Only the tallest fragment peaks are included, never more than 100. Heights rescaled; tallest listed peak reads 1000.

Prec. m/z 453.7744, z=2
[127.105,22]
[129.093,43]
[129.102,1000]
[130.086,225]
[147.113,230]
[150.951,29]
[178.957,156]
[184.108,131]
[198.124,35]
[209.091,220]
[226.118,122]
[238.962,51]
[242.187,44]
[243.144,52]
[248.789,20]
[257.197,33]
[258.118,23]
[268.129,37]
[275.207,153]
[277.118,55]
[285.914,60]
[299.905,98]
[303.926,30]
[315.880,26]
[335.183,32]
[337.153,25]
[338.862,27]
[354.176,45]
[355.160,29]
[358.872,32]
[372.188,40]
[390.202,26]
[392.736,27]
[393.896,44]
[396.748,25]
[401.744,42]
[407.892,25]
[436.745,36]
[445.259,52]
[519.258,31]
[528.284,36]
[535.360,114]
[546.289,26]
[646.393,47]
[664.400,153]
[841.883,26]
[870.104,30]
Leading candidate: NKEFLKK, strong, 85% or none of these, very weak, 15%
Modified residues: none | Calculated mass: 905.5335 Da | Intensity explained: 61% | Backbone bonds with an ion: 6 of 6 | Precursor neutral mass: 905.534 Da | Order not shown by the fragments: none
Interpreted peaks:
129.102  y1-H2O+
130.086  y1-NH3+
147.113  y1+
226.118  b2-NH3+
243.144  b2+
257.197  y2-H2O+
275.207  y2+
354.176  b3-H2O+
355.160  b3-NH3+
372.188  b3+
390.202  int. EFL
396.748  y6++
445.259  p-NH3++
519.258  b4+
535.360  y4+
646.393  y5-H2O+
664.400  y5+

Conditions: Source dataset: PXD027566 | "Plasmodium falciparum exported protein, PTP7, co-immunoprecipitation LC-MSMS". The sample comes from Plasmodium falciparum 3D7. Sample conditions: material: infected red blood cells, mid-trophozoite stage; genotype: PTP7-GFP endogenous tag; treatment: GFP-Trap pull-down of PTP7-GFP; time: mid-trophozoite stage; medium: RPMI 1640 with human serum and AlbuMAX II, human red blood cells; extract: co-immunoprecipitation eluate (GFP-Trap). Cleaved with trypsin. Mass spectrometer used: Q Exactive HF.